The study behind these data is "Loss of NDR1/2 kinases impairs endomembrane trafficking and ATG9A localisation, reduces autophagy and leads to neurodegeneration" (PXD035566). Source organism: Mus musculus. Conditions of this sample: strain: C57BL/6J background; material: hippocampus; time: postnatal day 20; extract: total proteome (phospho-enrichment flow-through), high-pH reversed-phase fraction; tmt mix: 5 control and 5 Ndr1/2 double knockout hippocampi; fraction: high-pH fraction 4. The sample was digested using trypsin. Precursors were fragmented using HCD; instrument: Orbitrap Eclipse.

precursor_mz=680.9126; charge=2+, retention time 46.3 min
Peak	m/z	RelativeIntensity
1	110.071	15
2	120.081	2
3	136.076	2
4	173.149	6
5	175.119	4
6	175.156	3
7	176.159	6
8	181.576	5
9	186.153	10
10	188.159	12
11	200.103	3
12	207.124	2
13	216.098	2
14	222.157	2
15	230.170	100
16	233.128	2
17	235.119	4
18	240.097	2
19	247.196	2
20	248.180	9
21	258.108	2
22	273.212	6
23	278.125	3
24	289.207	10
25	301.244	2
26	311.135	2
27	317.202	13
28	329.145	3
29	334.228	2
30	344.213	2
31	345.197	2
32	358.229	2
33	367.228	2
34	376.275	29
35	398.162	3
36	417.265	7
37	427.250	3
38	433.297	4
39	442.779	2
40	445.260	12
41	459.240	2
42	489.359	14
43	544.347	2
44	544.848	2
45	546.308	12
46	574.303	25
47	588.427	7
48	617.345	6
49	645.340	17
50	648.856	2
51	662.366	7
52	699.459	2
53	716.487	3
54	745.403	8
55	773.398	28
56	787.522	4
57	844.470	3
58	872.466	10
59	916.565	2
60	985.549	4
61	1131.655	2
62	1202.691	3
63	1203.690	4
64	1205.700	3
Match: (+229.16)-SQEAQVLK(+229.16) (secure, 99%)
PTMs: a TMT 6/10/11-plex tag on the N-terminus and a TMT 6/10/11-plex tag on K8
Molecular formula: C54[13C]8H107N13[15N]2O18
Theoretical neutral mass: 1359.8128 Da
Intensity explained: 69%
Backbone bonds with an ion: 7 of 7
From protein: Stathmin-2 (Stmn2, P55821)
Protein positions: 97-104
Species: Mus musculus
Precursor neutral mass: 1359.811 Da
Stretches of unproven order: none
Assignments: 230.170 -> cleaved tag | 376.275 -> y1 | 773.398 -> b5 | 574.303 -> b3 | 645.340 -> b4 | 489.359 -> y2 | 317.202 -> b1 | 445.260 -> b2 | 546.308 -> a3 | 872.466 -> b6 | 289.207 -> a1 | 745.403 -> a5 | 417.265 -> a2 | 588.427 -> y3 | 617.345 -> a4 | 787.522 -> y5 | 985.549 -> b7 | 329.145 -> internal QEA | 716.487 -> y4 | 427.250 -> b2-18 | 200.103 -> internal AQ | 844.470 -> a6 | 311.135 -> internal QEA-18 | 699.459 -> y4-17 | 258.108 -> internal QE | 240.097 -> internal QE-18 | 916.565 -> y6